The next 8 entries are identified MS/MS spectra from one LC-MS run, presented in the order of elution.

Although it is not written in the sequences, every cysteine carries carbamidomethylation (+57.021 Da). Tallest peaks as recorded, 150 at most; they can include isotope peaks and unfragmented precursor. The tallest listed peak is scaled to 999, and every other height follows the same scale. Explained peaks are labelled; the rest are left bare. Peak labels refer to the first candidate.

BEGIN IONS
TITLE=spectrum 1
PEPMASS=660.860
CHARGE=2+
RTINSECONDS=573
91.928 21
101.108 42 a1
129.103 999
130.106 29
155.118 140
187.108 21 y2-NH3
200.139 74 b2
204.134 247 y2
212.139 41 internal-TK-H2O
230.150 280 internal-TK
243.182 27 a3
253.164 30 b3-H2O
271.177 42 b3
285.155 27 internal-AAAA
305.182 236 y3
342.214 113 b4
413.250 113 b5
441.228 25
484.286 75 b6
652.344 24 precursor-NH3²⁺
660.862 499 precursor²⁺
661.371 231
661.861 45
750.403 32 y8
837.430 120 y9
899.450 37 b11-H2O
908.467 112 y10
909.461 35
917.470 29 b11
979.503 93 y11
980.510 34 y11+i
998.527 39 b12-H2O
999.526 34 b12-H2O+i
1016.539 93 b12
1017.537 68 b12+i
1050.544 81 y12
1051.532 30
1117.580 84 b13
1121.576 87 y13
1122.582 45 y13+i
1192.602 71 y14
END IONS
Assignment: KAAAAASSASTVTKG
How sure: 99%
Matched intensity: 65%
Organism: Paracoccus denitrificans
Observed mass: 1319.705 Da

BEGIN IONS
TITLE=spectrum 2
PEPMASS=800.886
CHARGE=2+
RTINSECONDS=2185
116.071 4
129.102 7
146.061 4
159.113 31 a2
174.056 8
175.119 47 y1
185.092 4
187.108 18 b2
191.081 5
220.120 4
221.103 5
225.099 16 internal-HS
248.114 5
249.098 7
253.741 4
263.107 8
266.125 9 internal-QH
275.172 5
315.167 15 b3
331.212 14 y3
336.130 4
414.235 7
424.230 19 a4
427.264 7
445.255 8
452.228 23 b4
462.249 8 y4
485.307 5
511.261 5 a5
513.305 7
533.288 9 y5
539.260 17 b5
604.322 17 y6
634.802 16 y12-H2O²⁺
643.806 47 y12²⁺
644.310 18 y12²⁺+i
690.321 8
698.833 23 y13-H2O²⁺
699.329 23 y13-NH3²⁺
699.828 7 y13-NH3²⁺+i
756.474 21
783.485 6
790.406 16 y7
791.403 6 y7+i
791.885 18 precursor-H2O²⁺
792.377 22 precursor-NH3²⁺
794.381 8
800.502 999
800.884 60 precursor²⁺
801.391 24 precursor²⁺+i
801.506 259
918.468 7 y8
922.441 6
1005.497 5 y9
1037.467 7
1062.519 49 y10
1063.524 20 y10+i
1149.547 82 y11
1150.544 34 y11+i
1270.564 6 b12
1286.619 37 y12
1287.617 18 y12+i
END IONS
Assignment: SVQHSGSQWAAMGVR
How sure: 99%
Matched intensity: 36%
Organism: Paracoccus denitrificans
Observed mass: 1599.757 Da

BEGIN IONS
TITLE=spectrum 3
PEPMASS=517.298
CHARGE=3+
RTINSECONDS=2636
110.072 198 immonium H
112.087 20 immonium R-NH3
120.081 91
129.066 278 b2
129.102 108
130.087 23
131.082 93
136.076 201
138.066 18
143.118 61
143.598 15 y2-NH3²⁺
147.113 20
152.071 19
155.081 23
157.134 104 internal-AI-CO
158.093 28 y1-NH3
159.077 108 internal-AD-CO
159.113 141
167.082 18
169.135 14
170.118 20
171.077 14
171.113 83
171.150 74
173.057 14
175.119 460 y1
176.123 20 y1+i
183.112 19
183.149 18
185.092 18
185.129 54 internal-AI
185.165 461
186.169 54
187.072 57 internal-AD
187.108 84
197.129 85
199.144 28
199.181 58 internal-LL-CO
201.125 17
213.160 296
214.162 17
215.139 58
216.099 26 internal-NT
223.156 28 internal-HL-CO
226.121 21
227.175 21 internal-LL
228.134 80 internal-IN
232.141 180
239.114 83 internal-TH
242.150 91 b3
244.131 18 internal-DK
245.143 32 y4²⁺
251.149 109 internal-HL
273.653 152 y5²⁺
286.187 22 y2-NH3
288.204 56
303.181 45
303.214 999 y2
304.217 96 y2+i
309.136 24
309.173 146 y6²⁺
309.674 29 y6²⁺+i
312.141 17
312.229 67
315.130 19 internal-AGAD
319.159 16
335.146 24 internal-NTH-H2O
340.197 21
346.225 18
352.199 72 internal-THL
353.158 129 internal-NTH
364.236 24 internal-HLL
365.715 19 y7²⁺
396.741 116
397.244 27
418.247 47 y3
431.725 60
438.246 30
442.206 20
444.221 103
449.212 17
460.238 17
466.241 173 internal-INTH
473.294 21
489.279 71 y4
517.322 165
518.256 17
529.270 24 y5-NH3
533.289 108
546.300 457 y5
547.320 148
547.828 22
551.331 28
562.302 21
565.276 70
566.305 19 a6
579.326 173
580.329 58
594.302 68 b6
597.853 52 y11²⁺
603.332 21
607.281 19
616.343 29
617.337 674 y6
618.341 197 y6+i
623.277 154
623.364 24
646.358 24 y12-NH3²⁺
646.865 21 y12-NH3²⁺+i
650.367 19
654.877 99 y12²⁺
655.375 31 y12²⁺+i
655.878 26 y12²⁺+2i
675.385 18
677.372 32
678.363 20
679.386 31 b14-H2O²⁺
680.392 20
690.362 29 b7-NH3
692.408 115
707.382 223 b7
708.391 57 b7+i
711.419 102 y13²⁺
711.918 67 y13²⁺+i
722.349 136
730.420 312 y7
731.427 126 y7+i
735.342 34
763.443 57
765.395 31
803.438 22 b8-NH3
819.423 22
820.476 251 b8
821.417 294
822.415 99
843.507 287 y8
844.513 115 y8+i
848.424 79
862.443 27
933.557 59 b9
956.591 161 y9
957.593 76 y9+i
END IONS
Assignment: GAINTHLLIAGADKR
How sure: 99%
Matched intensity: 59%
Organism: Paracoccus denitrificans
Observed mass: 1548.872 Da

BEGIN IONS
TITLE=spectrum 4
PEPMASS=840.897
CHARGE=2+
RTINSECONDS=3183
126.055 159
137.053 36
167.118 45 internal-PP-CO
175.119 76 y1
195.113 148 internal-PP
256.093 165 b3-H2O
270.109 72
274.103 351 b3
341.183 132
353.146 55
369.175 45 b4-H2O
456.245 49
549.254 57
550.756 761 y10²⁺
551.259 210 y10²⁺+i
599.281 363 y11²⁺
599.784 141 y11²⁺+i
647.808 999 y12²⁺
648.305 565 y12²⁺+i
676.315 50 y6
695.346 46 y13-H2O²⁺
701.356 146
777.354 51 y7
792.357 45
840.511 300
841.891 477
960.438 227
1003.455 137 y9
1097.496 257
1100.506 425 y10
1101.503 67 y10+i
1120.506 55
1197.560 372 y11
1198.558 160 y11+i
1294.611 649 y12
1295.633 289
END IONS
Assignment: GDTLPPPPETPMSADR
How sure: 99%
Matched intensity: 71%
Organism: Paracoccus denitrificans
Observed mass: 1679.779 Da

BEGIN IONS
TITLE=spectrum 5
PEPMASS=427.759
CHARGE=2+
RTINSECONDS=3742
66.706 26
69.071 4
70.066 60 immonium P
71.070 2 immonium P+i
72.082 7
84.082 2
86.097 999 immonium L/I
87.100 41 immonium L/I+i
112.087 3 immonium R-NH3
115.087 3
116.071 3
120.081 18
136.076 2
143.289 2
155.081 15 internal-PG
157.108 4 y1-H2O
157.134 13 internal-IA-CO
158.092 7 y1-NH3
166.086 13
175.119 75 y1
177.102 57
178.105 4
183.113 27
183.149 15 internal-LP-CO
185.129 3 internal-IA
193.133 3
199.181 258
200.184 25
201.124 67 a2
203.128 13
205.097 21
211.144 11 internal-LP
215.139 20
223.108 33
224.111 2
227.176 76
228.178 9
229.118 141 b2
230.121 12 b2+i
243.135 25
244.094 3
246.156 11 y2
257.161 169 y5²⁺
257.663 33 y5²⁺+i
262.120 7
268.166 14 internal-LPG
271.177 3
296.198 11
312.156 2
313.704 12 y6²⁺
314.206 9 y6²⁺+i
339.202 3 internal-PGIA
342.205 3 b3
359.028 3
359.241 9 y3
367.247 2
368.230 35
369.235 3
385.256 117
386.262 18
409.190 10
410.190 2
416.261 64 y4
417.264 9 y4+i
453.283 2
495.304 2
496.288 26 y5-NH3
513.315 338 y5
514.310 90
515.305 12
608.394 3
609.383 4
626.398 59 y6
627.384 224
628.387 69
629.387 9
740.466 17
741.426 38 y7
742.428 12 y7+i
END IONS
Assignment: LDLPGIAR
How sure: 99%
Matched intensity: 64%
Organism: Paracoccus denitrificans
Observed mass: 853.503 Da

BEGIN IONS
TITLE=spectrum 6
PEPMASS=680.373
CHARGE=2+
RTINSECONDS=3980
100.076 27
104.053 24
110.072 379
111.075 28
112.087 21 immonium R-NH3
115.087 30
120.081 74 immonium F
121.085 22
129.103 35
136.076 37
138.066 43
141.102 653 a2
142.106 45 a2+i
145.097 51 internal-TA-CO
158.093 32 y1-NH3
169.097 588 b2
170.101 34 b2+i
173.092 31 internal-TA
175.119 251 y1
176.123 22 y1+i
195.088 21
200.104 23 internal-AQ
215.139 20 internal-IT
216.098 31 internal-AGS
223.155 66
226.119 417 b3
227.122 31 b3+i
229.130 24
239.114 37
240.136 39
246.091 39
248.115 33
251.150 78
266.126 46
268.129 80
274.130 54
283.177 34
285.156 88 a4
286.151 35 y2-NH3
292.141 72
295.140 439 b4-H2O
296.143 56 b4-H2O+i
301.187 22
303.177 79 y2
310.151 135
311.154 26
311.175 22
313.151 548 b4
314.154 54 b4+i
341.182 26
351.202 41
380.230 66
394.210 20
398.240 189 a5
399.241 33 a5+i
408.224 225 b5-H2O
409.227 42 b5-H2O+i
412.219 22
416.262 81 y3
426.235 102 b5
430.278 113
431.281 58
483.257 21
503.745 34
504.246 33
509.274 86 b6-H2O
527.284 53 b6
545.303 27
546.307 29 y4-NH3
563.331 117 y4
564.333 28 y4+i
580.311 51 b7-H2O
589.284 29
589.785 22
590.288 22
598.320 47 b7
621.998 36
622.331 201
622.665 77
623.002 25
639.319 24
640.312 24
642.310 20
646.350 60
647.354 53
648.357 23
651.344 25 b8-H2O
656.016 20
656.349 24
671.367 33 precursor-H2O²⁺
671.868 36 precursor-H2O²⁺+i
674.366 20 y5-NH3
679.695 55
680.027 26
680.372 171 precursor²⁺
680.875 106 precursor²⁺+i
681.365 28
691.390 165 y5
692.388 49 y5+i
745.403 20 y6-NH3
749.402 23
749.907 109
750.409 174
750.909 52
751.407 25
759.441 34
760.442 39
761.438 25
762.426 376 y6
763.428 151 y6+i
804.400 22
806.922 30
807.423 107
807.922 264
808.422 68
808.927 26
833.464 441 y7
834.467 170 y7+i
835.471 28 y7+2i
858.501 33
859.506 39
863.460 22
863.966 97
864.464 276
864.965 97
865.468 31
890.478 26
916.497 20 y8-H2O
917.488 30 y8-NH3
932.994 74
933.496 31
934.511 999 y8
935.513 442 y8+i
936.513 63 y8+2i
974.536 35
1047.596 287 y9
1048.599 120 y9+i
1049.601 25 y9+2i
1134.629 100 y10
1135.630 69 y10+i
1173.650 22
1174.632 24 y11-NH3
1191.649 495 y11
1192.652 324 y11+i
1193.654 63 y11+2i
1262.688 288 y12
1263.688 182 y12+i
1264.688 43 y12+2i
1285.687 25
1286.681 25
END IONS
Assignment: PAGSITAAQFLQR
How sure: 90%
Matched intensity: 69%
Observed mass: 1358.731 Da

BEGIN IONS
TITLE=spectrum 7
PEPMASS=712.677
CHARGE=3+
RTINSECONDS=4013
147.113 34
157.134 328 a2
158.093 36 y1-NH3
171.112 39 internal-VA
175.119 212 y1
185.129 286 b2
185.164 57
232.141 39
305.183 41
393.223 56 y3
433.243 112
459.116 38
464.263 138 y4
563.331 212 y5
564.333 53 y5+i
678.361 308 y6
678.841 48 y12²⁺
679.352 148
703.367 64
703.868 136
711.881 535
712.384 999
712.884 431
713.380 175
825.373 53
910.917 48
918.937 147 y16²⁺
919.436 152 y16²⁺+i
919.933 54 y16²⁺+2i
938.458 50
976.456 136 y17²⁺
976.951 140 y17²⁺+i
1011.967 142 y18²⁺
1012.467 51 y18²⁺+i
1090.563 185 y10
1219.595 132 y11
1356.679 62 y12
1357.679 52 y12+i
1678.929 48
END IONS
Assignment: IADGPYYHENANIDVAAFR
How sure: 99%
Matched intensity: 50%
Organism: Paracoccus denitrificans
Observed mass: 2135.009 Da

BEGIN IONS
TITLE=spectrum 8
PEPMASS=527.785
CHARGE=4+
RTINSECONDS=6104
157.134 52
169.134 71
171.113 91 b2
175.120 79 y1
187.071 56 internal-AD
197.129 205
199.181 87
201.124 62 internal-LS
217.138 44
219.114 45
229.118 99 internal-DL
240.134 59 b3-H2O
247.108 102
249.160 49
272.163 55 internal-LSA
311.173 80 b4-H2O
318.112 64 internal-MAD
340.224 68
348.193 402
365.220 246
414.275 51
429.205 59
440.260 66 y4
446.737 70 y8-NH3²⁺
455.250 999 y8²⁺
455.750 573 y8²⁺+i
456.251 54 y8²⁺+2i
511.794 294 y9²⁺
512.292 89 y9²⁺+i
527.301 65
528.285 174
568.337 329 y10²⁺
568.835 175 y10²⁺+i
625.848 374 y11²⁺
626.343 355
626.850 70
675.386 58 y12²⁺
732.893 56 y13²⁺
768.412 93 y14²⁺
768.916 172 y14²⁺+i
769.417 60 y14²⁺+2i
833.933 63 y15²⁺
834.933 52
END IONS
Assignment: GLSALMADVDLIPSERPAPR
How sure: 99%
Matched intensity: 65%
Organism: Paracoccus denitrificans
Observed mass: 2107.111 Da

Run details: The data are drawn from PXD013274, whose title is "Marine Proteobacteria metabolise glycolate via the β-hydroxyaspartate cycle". Material from Paracoccus denitrificans PD1222 was analysed. Mid-exponential cells in minimal medium with succinate or glycolate; SDS lysis with heat and sonication, TCEP reduction, iodoacetamide alkylation, SP3 cleanup, trypsin digestion, C18 desalting; LC-MS/MS on Q Exactive. Recorded for this sample: strain: PD1222; material: cells; time: mid-exponential phase; extract: SDS lysate, tryptic peptides (SP3). Enzymatic digestion was performed using trypsin. Mass spectrometer used: Q Exactive.